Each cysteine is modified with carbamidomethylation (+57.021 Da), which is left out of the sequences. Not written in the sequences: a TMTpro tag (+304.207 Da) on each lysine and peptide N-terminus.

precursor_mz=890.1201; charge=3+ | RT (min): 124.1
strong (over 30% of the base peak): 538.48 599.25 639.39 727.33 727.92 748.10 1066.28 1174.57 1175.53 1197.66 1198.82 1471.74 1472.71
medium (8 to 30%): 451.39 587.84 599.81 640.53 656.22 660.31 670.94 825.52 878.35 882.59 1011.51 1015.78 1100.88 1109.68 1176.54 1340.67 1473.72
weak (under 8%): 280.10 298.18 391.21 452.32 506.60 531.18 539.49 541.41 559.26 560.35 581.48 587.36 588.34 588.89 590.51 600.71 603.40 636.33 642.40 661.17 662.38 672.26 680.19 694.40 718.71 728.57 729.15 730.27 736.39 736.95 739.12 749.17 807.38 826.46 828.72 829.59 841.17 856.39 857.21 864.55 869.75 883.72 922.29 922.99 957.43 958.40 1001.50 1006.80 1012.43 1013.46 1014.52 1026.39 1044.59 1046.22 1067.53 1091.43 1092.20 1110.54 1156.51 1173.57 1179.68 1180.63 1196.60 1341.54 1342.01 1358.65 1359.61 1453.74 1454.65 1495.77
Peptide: FELSDDYPSLPSMGWTSK - 99%
Modified residues: only the fixed ones
Formula: C109[13C]14H184N22[15N]4O37S
Monoisotopic mass: 2667.3388 Da
Mass error: -0.1 ppm
Marked peaks:
  451.39 y1
  538.48 y2
  539.49 y2 isotope
  581.48 b2
  587.84 b7^2+
  599.25 y8^2+
  639.39 y3
  640.53 y3 isotope
  656.22 y9^2+
  670.94 b9-H2O^2+
  694.40 b3
  727.33 b10-H2O^2+
  736.39 b10^2+
  748.10 y11^2+
  825.52 y4
  826.46 y4 isotope
  864.55 y5-H2O
  882.59 y5
  883.72 y5 isotope
  1011.51 b6
  1012.43 b6 isotope
  1015.78 b15^2+
  1066.28 b16^2+
  1109.68 b17^2+
  1174.57 b7
  1175.53 b7 isotope
  1179.68 y8-H2O
  1197.66 y8
  1198.82 y8 isotope
  1340.67 b9-H2O
  1341.54 b9-H2O isotope
  1358.65 b9
  1359.61 b9 isotope
  1453.74 b10-H2O
  1454.65 b10-H2O isotope
  1471.74 b10
  1472.71 b10 isotope

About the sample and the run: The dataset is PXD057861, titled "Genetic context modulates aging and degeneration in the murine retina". organism=Mus musculus. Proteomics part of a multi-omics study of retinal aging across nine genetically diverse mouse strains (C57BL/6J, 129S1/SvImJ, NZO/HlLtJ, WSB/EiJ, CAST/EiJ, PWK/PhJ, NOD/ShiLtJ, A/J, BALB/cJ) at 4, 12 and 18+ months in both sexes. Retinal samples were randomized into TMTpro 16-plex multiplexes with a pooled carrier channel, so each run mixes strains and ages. Conditions of this sample: material: retina; mixed conditions: nine mouse strains at 4, 12 and 18 months, both sexes, plus pooled carrier channel. Digestion enzyme: trypsin. Fragmentation by CID; spectra measured on Orbitrap Eclipse. Fragments were measured at unit resolution, so match them within 0.5 m/z.